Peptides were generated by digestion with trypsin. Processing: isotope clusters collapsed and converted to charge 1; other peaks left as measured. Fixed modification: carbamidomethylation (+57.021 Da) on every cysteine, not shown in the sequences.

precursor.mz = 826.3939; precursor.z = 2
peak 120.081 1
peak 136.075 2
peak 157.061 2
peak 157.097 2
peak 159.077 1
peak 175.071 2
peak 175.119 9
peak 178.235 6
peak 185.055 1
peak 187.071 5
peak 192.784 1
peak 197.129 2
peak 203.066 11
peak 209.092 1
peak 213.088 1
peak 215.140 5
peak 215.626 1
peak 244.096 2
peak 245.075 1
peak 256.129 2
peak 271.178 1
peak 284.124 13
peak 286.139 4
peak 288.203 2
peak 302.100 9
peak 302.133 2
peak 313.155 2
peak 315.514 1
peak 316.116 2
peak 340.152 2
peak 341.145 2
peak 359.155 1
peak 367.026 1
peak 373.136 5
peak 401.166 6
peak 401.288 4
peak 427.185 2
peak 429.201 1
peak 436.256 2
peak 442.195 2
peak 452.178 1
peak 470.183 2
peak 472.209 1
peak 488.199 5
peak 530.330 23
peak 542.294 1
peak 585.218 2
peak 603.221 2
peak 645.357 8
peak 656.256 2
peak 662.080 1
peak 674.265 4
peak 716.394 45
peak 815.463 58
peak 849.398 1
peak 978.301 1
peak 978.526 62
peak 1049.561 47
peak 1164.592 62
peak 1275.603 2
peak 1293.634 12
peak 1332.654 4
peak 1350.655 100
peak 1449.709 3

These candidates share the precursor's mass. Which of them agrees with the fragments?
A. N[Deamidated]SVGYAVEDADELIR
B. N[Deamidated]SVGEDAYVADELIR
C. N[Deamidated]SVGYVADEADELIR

N[Deamidated]SVGEDAYVADELIR, choice B. Matched b and y ions stand at 12 for A, 19 for B and 12 for C.

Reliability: 99%
Interpreted peaks:
175.119: y1
288.203: y2
401.288: y3
530.330: y4
645.357: y5
716.394: y6
815.463: y7
978.526: y8
1049.561: y9
1164.592: y10
1293.634: y11
1350.655: y12
1449.709: y13
203.066: b2
302.133: b3
359.155: b4
488.199: b5
603.221: b6
674.265: b7
271.178: y2-17
1332.654: y12-18
185.055: b2-18
284.124: b3-18
341.145: b4-18
470.183: b5-18
585.218: b6-18
656.256: b7-18
175.071: a2
157.097: internal VG
159.077: internal GE-28
187.071: internal GE
245.075: internal ED
286.139: internal VGE
302.100: internal GED
316.116: internal EDA
373.136: internal GEDA
401.166: internal VGED
429.201: internal ADEL
136.075: imm(Y)